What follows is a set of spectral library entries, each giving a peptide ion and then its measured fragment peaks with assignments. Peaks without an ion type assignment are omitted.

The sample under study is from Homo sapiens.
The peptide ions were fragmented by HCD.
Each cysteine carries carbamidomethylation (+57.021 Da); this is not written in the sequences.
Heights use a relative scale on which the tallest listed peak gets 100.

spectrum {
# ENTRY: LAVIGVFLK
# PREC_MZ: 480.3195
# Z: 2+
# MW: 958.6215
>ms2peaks
"120.081","19" <imm. F>
"129.103","10" <y1-H2O>
"130.087","2" <y1-NH3>
"143.119","3" <internal-AV-CO>
"147.114","13" <y1>
"157.134","69" <a2>
"171.114","2" <internal-AV>
"185.129","100" <b2>
"185.165","33" <internal-VI-CO>
"213.161","9" <internal-VI>
"233.166","3" <internal-FL-CO>
"242.187","2" <y2-H2O>
"260.197","16" <y2>
"261.160","3" <internal-FL>
"270.183","13" <internal-VIG>
"284.197","28" <b3>
"304.166","22" <internal-GVF>
"341.220","3" <internal-AVIG>
"360.230","3" <internal-VFL>
"369.249","2" <internal-VIGV>
"389.257","10" <y3-H2O>
"407.266","29" <y3>
"417.251","19" <internal-IGVF>
"506.339","7" <y4>
"563.356","86" <y5>
"676.441","88" <y6>
"775.508","89" <y7>
"846.546","44" <y8>
}
P(correct): 0.99

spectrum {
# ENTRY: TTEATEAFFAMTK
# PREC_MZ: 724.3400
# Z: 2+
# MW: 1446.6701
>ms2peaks
"120.081","92" <imm. F>
"129.102","100" <y1-H2O>
"130.086","56" <y1-NH3>
"147.113","30" <y1>
"175.106","59" <a2>
"185.092","89" <b2-H2O>
"201.087","13" <internal-EA>
"203.103","72" <b2>
"231.097","33" <internal-TE>
"248.160","37" <y2>
"314.134","72" <b3-H2O>
"332.146","28" <b3>
"379.202","14" <y3>
"385.169","22" <b4-H2O>
"450.239","36" <y4>
"597.306","37" <y5>
"744.377","43" <y6>
"815.410","88" <y7>
"944.454","64" <y8>
"1045.506","97" <y9>
"1116.542","75" <y10>
"1245.579","46" <y11>
}
P(correct): 0.99

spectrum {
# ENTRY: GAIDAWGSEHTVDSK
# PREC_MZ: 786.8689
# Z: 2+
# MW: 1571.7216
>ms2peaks
"129.103","11" <y1-H2O>
"147.113","10" <y1>
"159.092","10" <imm. W>
"216.135","4" <y2-H2O>
"229.119","20" <internal-ID>
"234.145","55" <y2>
"242.151","11" <b3>
"300.155","5" <internal-AID>
"339.168","4" <b4-H2O>
"349.173","23" <y3>
"357.177","20" <b4>
"400.221","9" <a5>
"428.214","24" <b5>
"448.240","4" <y4>
"549.289","16" <y5>
"573.270","11" <y10²⁺>
"608.783","14" <y11²⁺>
"614.297","9" <b6>
"666.295","17" <y12²⁺>
"686.349","17" <y6>
"722.843","12" <y13²⁺>
"777.872","11" <parent-H2O²⁺>
"778.366","13" <parent-NH3²⁺>
"815.380","8" <y7>
"902.425","22" <y8>
"941.442","9" <y9-H2O>
"959.445","100" <y9>
"1024.446","5" <b10>
"1125.500","3" <b11>
"1127.522","5" <y10-H2O>
"1145.524","60" <y10>
"1216.568","23" <y11>
"1224.549","4" <b12>
"1331.583","23" <y12>
"1339.589","17" <b13>
}
P(correct): 0.99

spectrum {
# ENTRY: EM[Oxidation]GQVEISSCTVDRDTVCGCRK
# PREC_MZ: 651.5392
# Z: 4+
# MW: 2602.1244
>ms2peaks
"129.102","14" <y1-H2O>
"133.043","16" <imm. C(cam)>
"183.112","5" <internal-IS-H2O>
"186.087","34" <internal-GQ>
"201.122","20" <internal-IS>
"213.086","9" <b2-CH4SO>
"215.138","26" <internal-EI-CO>
"229.117","24" <internal-VE>
"243.133","4" <internal-EI>
"259.073","60" <b2-H2O>
"277.085","9" <b2>
"316.095","15" <b3-H2O>
"333.121","27" <internal-M[Oxidation]GQ>
"340.650","8" <y5²⁺>
"414.198","4" <internal-GQVE>
"444.153","32" <b4-H2O>
"520.265","8" <y4>
"543.227","17" <b5-H2O>
"561.234","4" <b5>
"571.917","8" <y14³⁺>
"576.274","15" <y9²⁺>
"600.927","11" <y15³⁺>
"601.262","14" <y15³⁺ iso1>
"633.784","8" <y10²⁺>
"638.625","15" <y16³⁺>
"680.294","25" <y5>
"681.637","11" <y17³⁺>
"683.318","10" <y11²⁺>
"683.819","14" <y11²⁺ iso1>
"690.272","15" <b6>
"733.844","32" <y12²⁺>
"813.858","23" <y13²⁺>
"848.865","9" <y14-NH3²⁺>
"857.376","36" <y14²⁺>
"891.888","10" <y15-H2O²⁺>
"900.890","100" <y15²⁺>
"957.431","40" <y16²⁺>
"1013.446","7" <y17-NH3²⁺>
"1021.953","17" <y17²⁺>
"1071.492","8" <y18²⁺>
}
P(correct): 0.99

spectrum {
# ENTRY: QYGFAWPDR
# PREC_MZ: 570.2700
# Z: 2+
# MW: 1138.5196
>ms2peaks
"120.081","100" <imm. F>
"136.075","23" <imm. Y>
"159.091","29" <imm. W>
"175.119","52" <y1>
"177.102","13" <internal-GF-CO>
"205.097","4" <internal-GF>
"213.087","2" <internal-PD>
"219.112","6" <internal-FA>
"264.134","24" <a2>
"274.118","18" <b2-H2O>
"275.101","11" <b2-NH3>
"290.144","2" <y2>
"292.129","5" <b2>
"331.139","5" <b3-H2O>
"349.151","3" <b3>
"370.171","13" <y3-NH3>
"387.198","52" <y3>
"478.209","5" <b4-H2O>
"479.190","12" <b4-NH3>
"549.246","5" <b5-H2O>
"561.261","28" <parent-H2O²⁺>
"573.277","36" <y4>
"644.314","36" <y5>
"791.382","9" <y6>
"848.404","55" <y7>
"1011.459","7" <y8>
}
P(correct): 0.99